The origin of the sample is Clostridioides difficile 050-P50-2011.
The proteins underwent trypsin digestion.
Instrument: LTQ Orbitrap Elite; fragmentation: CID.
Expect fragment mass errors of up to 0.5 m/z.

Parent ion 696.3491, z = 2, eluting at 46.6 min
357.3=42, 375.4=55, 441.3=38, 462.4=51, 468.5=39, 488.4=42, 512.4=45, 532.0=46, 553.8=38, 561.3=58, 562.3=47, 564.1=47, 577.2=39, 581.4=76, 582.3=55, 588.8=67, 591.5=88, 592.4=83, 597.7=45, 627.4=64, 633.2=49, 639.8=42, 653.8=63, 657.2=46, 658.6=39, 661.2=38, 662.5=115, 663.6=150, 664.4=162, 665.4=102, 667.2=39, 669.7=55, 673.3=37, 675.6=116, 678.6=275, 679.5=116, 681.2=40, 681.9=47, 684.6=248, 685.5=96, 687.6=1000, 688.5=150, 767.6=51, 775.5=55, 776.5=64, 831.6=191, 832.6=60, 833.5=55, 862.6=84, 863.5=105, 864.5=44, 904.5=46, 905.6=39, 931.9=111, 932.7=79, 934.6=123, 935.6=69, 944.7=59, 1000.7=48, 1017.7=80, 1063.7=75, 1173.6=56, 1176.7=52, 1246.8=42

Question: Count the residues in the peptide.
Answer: The peptide is 12 residues long.

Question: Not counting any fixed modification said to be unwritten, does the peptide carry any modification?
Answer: Yes, report oxidation on M2 and oxidation on M6.

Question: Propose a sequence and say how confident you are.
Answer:
  AM[Oxidation]DNIM[Oxidation]PVLEVK [99%]

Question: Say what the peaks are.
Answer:
357.3 → y3-H2O
375.4 → y3
488.4 → y4
561.3 → b5
684.6 → y6
685.5 → y6 M+1
687.6 → p-H2O++
831.6 → y7
832.6 → y7 M+1
904.5 → b8
944.7 → y8
1000.7 → b9-NH3
1017.7 → b9
1173.6 → y10

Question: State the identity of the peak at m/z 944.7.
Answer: The annotation at m/z 944.7 is y8, which stands for the last 8 residues (IMPVLEVK), charge 1+.